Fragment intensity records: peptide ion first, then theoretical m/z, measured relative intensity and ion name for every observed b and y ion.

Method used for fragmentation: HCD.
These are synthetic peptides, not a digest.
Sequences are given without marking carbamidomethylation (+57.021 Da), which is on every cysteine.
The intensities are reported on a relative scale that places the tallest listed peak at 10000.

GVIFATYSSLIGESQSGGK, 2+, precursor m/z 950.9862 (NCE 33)
* 147.113|664 y1+
* 157.097|1075 b2+
* 204.134|542 y2+
* 261.156|2457 y3+
* 270.181|4521 b3+
* 348.188|3574 y4+
* 417.250|579 b4+
* 476.246|1841 y5+
* 488.287|577 b5+
* 563.278|5195 y6+
* 589.334|695 b6+
* 692.321|1234 y7+
* 749.342|10000 y8+
* 862.427|5103 y9+
* 975.511|1702 y10+
* 1062.543|2988 y11+
* 1149.575|4817 y12+
* 1312.638|2649 y13+
* 1413.686|2542 y14+
* 1484.723|1914 y15+
* 1631.791|490 y16+

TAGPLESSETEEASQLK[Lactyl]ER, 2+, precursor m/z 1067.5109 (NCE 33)
* 175.119|2286 y1+
* 230.114|1237 b3+
* 304.162|1570 y2+
* 327.166|471 b4+
* 440.250|1282 b5+
* 504.278|2874 y3+
* 569.293|970 b6+
* 617.362|1483 y4+
* 745.420|1199 y5+
* 832.452|5000 y6+
* 903.489|5244 y7+
* 952.958|618 y16++
* 1032.532|4451 y8+
* 1161.575|3904 y9+
* 1262.622|8076 y10+
* 1391.665|3462 y11+
* 1478.697|5601 y12+
* 1565.729|10000 y13+
* 1694.771|4348 y14+
* 1807.856|798 y15+

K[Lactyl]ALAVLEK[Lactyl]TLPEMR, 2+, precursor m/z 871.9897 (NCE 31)
* 175.119|2551 y1+
* 272.160|7344 b2+
* 385.245|10000 b3+
* 435.202|1115 y3+
* 456.282|2957 b4+
* 532.255|9170 y4+
* 555.350|2408 b5+
* 594.818|403 y9++
* 645.339|2834 y5+
* 668.434|601 b6+
* 719.414|1003 b12++
* 746.387|3391 y6+
* 946.503|2081 y7+
* 997.593|329 b8+
* 1075.545|4651 y8+
* 1188.629|8799 y9+
* 1211.725|395 b10+
* 1287.698|4954 y10+
* 1358.735|4478 y11+
* 1471.819|2400 y12+
* 1542.856|255 y13+

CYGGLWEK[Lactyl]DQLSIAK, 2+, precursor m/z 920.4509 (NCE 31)
* 147.113|8545 y1+
* 218.150|10000 y2+
* 324.101|453 b2+
* 331.234|3367 y3+
* 381.123|4470 b3+
* 418.266|4773 y4+
* 438.144|4333 b4+
* 531.350|403 y5+
* 552.301|198 y9++
* 659.409|1729 y6+
* 730.393|148 y12++
* 737.308|120 b6+
* 758.904|108 y13++
* 774.436|4644 y7+
* 840.436|1187 y14++
* 866.350|906 b7+
* 974.552|3730 y8+
* 1066.466|363 b8+
* 1103.594|5425 y9+
* 1289.674|5239 y10+
* 1309.552|1268 b10+
* 1402.758|544 y11+
* 1509.668|269 b12+
* 1516.801|4087 y13+

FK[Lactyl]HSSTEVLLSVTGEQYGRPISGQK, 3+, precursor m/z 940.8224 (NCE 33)
* 147.113|5093 y1+
* 275.171|2205 y2+
* 332.193|2817 y3+
* 419.225|3357 y4+
* 485.251|4167 b3+
* 572.283|3115 b4+
* 842.484|4084 y8+
* 916.997|3433 y17++
* 988.473|4524 b8+
* 1005.548|6001 y9+
* 1101.557|7241 b9+
* 1133.606|3496 y10+
* 1168.608|5718 y22++
* 1319.670|8887 y12+
* 1420.718|10000 y13+
* 1606.818|2698 y15+
* 1719.902|2644 y16+

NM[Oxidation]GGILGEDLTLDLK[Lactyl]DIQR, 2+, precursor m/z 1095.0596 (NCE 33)
* 175.119|3374 y1+
* 262.086|3691 b2+
* 319.107|866 b3+
* 489.213|2214 b5+
* 602.297|2076 b6+
* 659.318|2651 b7+
* 765.904|1208 y12++
* 1530.801|4426 y12+
* 1587.822|10000 y13+

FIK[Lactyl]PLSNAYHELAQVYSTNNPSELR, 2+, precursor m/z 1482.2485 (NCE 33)
* 175.119|4099 y1+
* 261.160|2727 b2+
* 288.203|4021 y2+
* 461.276|7944 b3+
* 601.330|7803 y5+
* 715.373|2603 y6+
* 829.416|2793 y7+
* 929.458|2021 y16++
* 930.464|3892 y8+
* 1017.496|7905 y9+
* 1147.046|1960 y20++
* 1180.559|10000 y10+
* 1252.114|7505 y22++
* 1279.628|5630 y11+
* 1352.172|2734 y23++
* 1407.686|4553 y12+
* 1478.723|7427 y13+
* 1485.774|2441 b12+
* 1591.807|4639 y14+
* 1720.850|4949 y15+
* 1783.938|1539 b15+
* 1857.909|4099 y16+

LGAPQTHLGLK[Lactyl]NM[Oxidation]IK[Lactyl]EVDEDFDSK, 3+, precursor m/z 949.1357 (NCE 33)
* 147.113|2146 y1+
* 171.113|4404 b2+
* 234.145|5137 y2+
* 242.150|1760 b3+
* 349.172|2374 y3+
* 467.261|647 b5+
* 496.240|3975 y4+
* 594.840|1064 b11++
* 611.267|3103 y5+
* 651.862|2476 b12++
* 705.368|1787 b7+
* 725.380|3572 b13++
* 740.310|3325 y6+
* 818.452|2284 b8+
* 855.337|7129 y7+
* 875.473|2734 b9+
* 954.405|6816 y8+
* 988.557|3640 b10+
* 1083.448|10000 y9+
* 1188.674|3252 b11+
* 1283.564|8936 y10+
* 1302.716|1176 b12+
* 1396.648|3293 y11+
* 1449.752|1044 b13+
* 1562.836|1234 b14+

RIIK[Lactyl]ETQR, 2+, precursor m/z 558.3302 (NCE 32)
* 175.119|10000 y1+
* 270.192|886 b2+
* 292.200|967 b4++
* 303.178|1294 y2+
* 356.721|247 b5++
* 383.277|723 b3+
* 404.225|3877 y3+
* 407.245|103 b6++
* 423.738|452 y6++
* 533.268|1344 y4+
* 583.393|1726 b4+
* 712.435|5039 b5+
* 733.384|1252 y5+
* 813.483|2505 b6+
* 846.468|2888 y6+
* 941.541|2281 b7+
* 959.552|4973 y7+

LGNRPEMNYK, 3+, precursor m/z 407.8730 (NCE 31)
* 147.113|1191 y1+
* 171.113|470 b2+
* 221.132|171 b4++
* 278.133|59 y4++
* 310.176|664 y2+
* 424.219|171 y3+
* 441.257|51 b4+
* 456.721|47 b8++
* 469.232|188 y7++
* 526.253|1125 y8++
* 538.253|138 b9++
* 538.310|10 b5+
* 554.764|10000 y9++
* 555.260|5459 y4+
* 667.352|61 b6+
* 684.302|56 y5+
* 781.355|537 y6+
* 912.436|100 b8+

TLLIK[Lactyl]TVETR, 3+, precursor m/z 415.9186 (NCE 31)
* 175.119|5088 y1+
* 215.139|10000 b2+
* 252.642|204 y4++
* 276.167|3250 y2+
* 328.223|2749 b3+
* 403.224|321 y6++
* 405.209|5933 y3+
* 441.307|1251 b4+
* 459.766|131 y7++
* 504.278|3015 y4+
* 572.850|41 y9++
* 605.325|5171 y5+
* 641.423|266 b5+
* 742.471|62 b6+
* 805.441|1981 y6+

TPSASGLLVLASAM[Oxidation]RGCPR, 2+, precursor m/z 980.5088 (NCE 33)
* 175.119|10000 y1+
* 199.108|1979 b2+
* 272.172|1484 y2+
* 286.140|1863 b3+
* 357.177|1953 b4+
* 1315.693|1981 b14+